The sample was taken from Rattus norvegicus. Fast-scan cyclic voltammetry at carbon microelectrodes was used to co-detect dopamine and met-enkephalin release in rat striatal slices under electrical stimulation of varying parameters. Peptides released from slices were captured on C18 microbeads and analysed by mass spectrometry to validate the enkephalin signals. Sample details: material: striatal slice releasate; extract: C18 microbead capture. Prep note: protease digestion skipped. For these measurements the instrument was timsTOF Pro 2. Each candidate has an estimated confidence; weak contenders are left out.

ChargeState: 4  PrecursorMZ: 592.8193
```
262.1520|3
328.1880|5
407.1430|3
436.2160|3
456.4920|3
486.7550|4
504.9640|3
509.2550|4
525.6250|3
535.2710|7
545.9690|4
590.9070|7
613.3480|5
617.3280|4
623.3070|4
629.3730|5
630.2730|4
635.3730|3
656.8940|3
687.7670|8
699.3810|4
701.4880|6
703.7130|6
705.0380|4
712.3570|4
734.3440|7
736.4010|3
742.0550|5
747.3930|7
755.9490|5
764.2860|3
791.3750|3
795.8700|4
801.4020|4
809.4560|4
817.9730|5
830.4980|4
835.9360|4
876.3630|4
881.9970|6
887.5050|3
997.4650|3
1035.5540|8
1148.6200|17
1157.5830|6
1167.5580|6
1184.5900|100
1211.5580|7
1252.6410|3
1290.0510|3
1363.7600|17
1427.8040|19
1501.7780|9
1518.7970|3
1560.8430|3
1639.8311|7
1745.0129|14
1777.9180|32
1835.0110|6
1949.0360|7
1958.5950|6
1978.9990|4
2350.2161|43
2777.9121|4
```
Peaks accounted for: 262.1520 (y2), 1035.5540 (y9), 1148.6200 (y10), 1363.7600 (y12), 817.9730 (y15 2+), 881.9970 (y16 2+), 1949.0360 (y18), 747.3930 (y21 3+), 535.2710 (b5), 734.3440 (b7), 791.3750 (b8), 630.2730 (y6-NH3), 1560.8430 (y14-NH3), 809.4560 (y15-NH3 2+), 1745.0129 (y16-H2O)
Top hit: KGAYDAQGTLSKIFKLGGRDSR [highly likely, 90%]
Modified residues: none; Elemental formula: C103H170N32O32; Monoisotopic mass: 2367.2659 Da; Precursor mass error: -7.5 ppm; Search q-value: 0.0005; Protein match: Myelin basic protein (Mbp, P02688); Residues: 166-187; Species: Rattus norvegicus; Stretches of unproven order: G2-Y4, T9-L10, S11-K12, F14-D20, S21-R22